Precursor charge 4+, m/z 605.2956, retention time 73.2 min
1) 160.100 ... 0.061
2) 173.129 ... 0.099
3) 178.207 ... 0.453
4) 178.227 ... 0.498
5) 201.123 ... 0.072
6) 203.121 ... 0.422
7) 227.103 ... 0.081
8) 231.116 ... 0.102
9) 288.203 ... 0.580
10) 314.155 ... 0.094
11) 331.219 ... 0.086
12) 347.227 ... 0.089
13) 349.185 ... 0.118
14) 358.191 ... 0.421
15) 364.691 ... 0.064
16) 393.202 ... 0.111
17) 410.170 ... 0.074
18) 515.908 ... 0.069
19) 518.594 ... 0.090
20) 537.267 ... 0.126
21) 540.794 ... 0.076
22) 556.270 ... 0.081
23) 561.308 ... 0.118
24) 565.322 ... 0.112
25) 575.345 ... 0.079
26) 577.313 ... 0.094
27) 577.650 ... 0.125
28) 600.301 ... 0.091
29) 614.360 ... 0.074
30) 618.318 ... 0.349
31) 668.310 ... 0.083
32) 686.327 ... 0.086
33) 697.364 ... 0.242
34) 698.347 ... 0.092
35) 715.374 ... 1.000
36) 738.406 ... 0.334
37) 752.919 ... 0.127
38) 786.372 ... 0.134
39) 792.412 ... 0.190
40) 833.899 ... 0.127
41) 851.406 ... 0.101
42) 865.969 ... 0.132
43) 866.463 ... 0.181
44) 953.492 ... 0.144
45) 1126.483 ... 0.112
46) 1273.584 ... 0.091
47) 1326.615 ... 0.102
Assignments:
| m/z | ion |
|---|---|
| 173.129 | internal-TV-CO |
| 201.123 | internal-TV |
| 203.121 | a2+ |
| 231.116 | b2+ |
| 288.203 | y2+ |
| 314.155 | b3-H2O+ |
| 349.185 | y7-H2O++ |
| 358.191 | y7++ |
| 618.318 | y6+ |
| 697.364 | y7-H2O+ |
| 698.347 | y7-NH3+ |
| 715.374 | y7+ |
Potential peptides:
1. VMTVSFHK[+114.0429]YGEYFPGTGDLR, probable, 90%
Modified residues: a diglycine remnant of ubiquitin on K8 | Calculated monoisotopic mass: 2417.1474 Da | Precursor error: +2.4 ppm | Backbone bonds with an ion: 4 of 19 | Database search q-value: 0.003 | Residues whose order the peaks leave open: V1-M2, T3-F13, G15-D18, L19-R20

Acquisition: Source species: Homo sapiens. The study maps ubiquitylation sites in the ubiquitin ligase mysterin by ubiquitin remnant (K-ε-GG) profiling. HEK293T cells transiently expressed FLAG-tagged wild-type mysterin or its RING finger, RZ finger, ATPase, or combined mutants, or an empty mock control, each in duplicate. The sample: strain: HEK293T; material: cells; extract: K-ε-GG ubiquitin remnant peptide enrichment. The protein sample was treated with trypsin for digestion. Which instrument and fragmentation? Orbitrap Fusion Lumos and HCD.